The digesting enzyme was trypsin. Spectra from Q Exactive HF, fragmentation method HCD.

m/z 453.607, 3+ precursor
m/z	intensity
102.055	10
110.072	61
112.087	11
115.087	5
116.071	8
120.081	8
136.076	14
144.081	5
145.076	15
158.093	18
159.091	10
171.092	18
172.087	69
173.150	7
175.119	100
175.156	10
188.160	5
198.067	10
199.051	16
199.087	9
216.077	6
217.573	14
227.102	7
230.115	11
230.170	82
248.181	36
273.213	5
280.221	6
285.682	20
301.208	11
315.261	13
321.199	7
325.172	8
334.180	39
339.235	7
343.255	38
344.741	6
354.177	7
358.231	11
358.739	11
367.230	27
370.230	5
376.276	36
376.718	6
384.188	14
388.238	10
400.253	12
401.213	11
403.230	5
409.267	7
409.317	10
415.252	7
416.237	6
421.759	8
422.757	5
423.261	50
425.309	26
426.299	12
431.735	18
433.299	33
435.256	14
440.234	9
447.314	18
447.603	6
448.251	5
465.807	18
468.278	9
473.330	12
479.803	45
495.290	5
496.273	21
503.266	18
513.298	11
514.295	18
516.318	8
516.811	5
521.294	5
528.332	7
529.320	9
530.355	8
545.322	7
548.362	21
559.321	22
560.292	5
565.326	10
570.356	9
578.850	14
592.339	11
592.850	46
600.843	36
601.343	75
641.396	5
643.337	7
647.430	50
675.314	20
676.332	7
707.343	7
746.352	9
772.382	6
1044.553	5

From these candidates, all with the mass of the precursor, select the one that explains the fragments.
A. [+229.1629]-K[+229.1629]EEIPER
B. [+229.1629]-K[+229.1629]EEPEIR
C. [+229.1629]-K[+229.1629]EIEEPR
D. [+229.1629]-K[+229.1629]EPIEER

A
Per candidate, the matched b and y ions number 10 for A, 7 for B, 7 for C and 6 for D.

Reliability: 0.99
Peak labels:
m/z 102.055: imm E
m/z 112.087: imm R-NH3
m/z 158.093: y1-NH3
m/z 175.119: y1
m/z 230.170: cleaved tag
m/z 358.739: b2++
m/z 384.188: y3-NH3
m/z 401.213: y3
m/z 423.261: b3++
m/z 447.603: precursor-H2O+++
m/z 479.803: b4++
m/z 514.295: y4
m/z 528.332: b5++
m/z 592.850: b6++
m/z 643.337: y5
m/z 772.382: y6